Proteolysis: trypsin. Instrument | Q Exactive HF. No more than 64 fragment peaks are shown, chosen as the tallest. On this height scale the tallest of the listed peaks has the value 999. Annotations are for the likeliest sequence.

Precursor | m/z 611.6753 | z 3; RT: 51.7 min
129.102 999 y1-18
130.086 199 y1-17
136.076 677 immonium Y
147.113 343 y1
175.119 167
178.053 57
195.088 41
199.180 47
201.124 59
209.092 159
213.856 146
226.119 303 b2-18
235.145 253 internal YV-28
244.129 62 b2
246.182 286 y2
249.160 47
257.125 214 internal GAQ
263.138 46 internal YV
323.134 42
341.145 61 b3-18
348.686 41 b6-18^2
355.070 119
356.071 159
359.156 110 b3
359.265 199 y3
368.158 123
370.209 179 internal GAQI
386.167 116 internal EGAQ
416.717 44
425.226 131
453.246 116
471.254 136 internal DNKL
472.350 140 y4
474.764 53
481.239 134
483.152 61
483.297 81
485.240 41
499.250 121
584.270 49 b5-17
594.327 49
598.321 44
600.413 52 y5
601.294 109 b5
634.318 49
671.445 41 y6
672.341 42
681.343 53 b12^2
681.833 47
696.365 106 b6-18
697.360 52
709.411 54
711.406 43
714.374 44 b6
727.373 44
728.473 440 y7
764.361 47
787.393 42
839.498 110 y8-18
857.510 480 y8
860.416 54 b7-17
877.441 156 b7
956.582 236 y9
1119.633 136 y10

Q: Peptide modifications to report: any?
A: No, none to report.

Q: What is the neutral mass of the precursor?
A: 1832.004 Da, from (m/z − 1.00728) × 3.

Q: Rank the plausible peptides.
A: DKDNKLYVEGAQIIVK
ID confidence: 99%
Could also be: -